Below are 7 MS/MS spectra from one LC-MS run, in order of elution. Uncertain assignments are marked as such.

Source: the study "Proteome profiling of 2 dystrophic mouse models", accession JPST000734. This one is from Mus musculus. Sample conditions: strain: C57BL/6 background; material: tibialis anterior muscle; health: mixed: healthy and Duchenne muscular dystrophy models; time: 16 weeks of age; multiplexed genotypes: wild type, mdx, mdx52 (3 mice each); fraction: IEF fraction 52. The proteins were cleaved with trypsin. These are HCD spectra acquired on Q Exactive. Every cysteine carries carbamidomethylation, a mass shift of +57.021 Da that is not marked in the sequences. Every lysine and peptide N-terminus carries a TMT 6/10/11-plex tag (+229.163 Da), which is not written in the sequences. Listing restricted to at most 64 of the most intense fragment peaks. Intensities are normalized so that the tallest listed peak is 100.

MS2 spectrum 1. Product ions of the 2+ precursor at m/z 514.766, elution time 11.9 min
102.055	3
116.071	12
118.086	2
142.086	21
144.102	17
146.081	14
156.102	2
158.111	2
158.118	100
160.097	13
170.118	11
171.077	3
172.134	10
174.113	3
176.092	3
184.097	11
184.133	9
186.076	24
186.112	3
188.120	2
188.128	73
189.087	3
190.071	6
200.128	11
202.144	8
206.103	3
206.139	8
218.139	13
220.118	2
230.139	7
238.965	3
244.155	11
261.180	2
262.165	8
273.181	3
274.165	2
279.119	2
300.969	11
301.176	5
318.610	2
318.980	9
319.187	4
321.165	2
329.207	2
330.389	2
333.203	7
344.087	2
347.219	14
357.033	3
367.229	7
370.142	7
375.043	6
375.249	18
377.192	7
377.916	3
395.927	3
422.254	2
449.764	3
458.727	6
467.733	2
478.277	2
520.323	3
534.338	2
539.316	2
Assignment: no reliable match

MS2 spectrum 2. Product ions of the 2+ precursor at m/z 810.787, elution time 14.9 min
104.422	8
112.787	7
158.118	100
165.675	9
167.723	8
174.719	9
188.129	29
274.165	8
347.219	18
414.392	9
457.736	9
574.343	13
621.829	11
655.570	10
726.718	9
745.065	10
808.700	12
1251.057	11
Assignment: unknown

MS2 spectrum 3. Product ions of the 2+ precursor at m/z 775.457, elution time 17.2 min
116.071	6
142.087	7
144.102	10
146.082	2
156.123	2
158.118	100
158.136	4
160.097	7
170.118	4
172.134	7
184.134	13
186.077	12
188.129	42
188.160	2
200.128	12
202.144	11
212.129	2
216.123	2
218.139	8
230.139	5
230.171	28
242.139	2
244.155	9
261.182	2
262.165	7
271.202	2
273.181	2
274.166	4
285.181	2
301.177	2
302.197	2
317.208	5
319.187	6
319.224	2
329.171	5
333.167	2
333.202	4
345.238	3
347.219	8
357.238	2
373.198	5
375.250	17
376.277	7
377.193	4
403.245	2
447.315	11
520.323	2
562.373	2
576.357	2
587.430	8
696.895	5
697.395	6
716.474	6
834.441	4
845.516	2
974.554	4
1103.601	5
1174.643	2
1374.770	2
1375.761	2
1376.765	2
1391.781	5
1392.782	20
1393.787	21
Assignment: KEEEEAK
Estimated probability: 90%
PTMs: only the fixed ones
Chemical formula: C59[13C]12H119N12[15N]3O22
Theoretical neutral mass: 1548.8968 Da
Matched intensity: 16%
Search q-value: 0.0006
Order not fixed by the main ion series: none
Assigned peaks: y1 +K at 376.277; y2 +A at 447.315; y3 +E at 576.357; y5 +EE at 834.441; b1 +K at 587.430; b2 +E at 716.474; b3 +E at 845.516; b4 +E at 974.554; b5 +E at 1103.601; b6 +A at 1174.643; intact tag at 230.171

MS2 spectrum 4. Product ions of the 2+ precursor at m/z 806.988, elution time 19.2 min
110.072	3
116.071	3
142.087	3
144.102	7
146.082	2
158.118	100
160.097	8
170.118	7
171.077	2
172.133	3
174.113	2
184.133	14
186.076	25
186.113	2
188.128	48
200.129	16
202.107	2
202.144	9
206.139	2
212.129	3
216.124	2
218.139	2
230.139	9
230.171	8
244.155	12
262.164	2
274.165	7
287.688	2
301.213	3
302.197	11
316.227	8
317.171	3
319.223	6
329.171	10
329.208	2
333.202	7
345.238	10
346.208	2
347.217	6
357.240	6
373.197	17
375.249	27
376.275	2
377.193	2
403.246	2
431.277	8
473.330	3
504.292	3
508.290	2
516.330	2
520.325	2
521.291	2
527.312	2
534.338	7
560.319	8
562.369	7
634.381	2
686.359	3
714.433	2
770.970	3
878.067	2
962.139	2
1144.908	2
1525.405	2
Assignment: unidentified

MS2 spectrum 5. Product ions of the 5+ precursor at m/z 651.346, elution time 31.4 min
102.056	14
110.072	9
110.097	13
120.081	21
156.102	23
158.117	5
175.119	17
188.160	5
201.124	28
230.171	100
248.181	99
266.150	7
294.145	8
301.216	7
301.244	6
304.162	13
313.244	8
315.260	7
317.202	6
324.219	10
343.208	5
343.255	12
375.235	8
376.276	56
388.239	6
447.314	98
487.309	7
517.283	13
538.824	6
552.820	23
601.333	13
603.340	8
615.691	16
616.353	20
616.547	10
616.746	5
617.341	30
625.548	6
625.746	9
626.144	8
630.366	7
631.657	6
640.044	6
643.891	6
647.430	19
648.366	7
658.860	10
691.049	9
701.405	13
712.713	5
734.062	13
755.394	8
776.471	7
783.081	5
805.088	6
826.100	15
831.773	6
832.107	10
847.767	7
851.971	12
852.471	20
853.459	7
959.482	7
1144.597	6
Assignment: no confident match

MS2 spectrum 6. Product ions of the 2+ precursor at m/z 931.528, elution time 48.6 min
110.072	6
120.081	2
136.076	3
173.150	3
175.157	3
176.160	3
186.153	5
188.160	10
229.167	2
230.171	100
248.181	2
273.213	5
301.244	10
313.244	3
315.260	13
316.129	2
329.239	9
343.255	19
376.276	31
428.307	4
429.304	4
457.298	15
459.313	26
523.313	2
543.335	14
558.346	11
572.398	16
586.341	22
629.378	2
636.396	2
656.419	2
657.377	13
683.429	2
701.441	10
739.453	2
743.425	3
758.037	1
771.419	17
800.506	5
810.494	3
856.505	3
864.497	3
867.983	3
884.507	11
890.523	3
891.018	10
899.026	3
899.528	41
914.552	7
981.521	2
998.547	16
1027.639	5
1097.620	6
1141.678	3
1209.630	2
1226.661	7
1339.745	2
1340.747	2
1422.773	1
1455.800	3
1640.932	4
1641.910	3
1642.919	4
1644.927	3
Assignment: LNEANLNVELM(ox)K
Estimated probability: 99%
PTMs: oxidation on M11
Chemical formula: C75[13C]8H142N18[15N]2O25S
Theoretical neutral mass: 1861.0385 Da
Matched intensity: 76%
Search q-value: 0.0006
Order not fixed by the main ion series: none
Assigned peaks: y1 +K at 376.276; y2 +M(ox) at 523.313; y3 +L at 636.396; b1 +L at 343.255; b2 +N at 457.298; b3 +E at 586.341; b4 +A at 657.377; b5 +N at 771.419; b6 +L at 884.507; b7 +N at 998.547; b8 +V at 1097.620; b9 +E at 1226.661; b10 +L at 1339.745; y2-CH4SO at 459.313; y3-CH4SO at 572.398; y4-CH4SO at 701.441; y5-CH4SO at 800.506; y6-CH4SO at 914.552; y7-CH4SO at 1027.639; y8-CH4SO at 1141.678; y11-CH4SO at 1455.800; b7-NH3 at 981.521; b9-NH3 at 1209.630; b11-CH4SO at 1422.773; a1 at 315.260; a2 at 429.304; a3 at 558.346; a4 at 629.378; a5 at 743.425; a6 at 856.505; parent-CH4SO²⁺ at 899.528; intact tag at 230.171; b10 13C at 1340.747

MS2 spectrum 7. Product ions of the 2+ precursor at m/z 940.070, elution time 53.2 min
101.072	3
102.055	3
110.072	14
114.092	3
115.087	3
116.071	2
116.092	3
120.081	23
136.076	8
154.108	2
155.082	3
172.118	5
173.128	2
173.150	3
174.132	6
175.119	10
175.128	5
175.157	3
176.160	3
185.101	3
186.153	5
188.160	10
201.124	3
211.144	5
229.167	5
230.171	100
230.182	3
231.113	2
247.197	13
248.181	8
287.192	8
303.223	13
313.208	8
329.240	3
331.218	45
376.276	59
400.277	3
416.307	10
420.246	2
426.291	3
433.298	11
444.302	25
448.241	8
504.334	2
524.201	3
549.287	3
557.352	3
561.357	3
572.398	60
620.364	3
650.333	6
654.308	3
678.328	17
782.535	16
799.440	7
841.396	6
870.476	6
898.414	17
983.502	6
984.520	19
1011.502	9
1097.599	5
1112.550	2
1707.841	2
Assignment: TIPEEANIPIPVK
Estimated probability: 90%
PTMs: only the fixed ones
Chemical formula: C81[13C]8H149N17[15N]2O24
Theoretical neutral mass: 1878.1232 Da
Matched intensity: 58%
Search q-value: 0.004
Order not fixed by the main ion series: P3-E5, P9-I10, P11-V12
Assigned peaks: y1 +K at 376.276; y3 +PV at 572.398; y5 +PI at 782.535; b1 +T at 331.218; b2 +I at 444.302; b5 +PEE at 799.440; b6 +A at 870.476; b7 +N at 984.520; b8 +I at 1097.599; b2-H2O at 426.291; a1 at 303.223; a2 at 416.307; int IP at 211.144; int PEEANI at 654.308; immonium E at 102.055; intact tag at 230.171